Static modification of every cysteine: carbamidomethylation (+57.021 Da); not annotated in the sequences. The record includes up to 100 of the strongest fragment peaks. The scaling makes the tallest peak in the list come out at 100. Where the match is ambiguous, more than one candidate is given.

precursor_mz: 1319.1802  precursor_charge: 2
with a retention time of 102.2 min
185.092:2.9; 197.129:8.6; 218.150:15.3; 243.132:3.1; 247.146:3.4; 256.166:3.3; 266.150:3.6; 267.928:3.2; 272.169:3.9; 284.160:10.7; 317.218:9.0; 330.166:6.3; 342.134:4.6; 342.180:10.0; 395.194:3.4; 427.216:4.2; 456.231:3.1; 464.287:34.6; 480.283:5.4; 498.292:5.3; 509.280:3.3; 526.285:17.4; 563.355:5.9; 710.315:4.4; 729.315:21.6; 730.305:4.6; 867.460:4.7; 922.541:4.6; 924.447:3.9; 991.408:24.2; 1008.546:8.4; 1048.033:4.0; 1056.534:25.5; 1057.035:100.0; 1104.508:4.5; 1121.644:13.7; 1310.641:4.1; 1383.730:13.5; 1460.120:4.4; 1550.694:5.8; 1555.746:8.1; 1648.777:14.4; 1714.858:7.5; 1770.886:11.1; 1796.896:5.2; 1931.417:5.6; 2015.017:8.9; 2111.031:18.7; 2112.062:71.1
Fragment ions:
| m/z | ion |
|---|---|
| 218.150 | y2 +AK |
| 317.218 | y3 +V |
| 464.287 | y4 +F |
| 563.355 | y5 +V |
| 1121.644 | y11 |
| 1770.886 | y18 |
| 2015.017 | y20 +PF |
| 2112.062 | y21 +P |
| 1056.534 | y21^2 |
| 243.132 | b2 +LE |
| 330.166 | b3 +S |
| 427.216 | b4 +P |
| 526.285 | b5 +V |
| 867.460 | b8 +PPF |
| 498.292 | a5 |
| 185.092 | int. SP |
| 197.129 | int. PV |
| 266.150 | int. SPV-H2O |
| 284.160 | int. SPV |
| 342.180 | int. PPF |
Matches:
1) LESPVPPFGGTGDFDISSTGLVFVAK: 90%
Modified residues: none
Error: +3.2 ppm
Intensity explained: 47%
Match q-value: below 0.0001
Source protein: Dipeptidyl-peptidase V (SMACR_04565, A0A8S9A5Q7)
Position in protein: 242-267
Organism: Sordaria macrospora
Residues whose order the peaks leave open: L1-E2, P7-F8, G9-D15, I16-L21, A25-K26

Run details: The origin of the sample is Sordaria macrospora. Experimental condition: strain: R19027 (wild type); genotype: wild type; genome: PRJNA391581; material: mycelium; time: 7 days; medium: BMM liquid medium; method: trypsin digestion, pH 8. Proteins were cut into peptides with trypsin.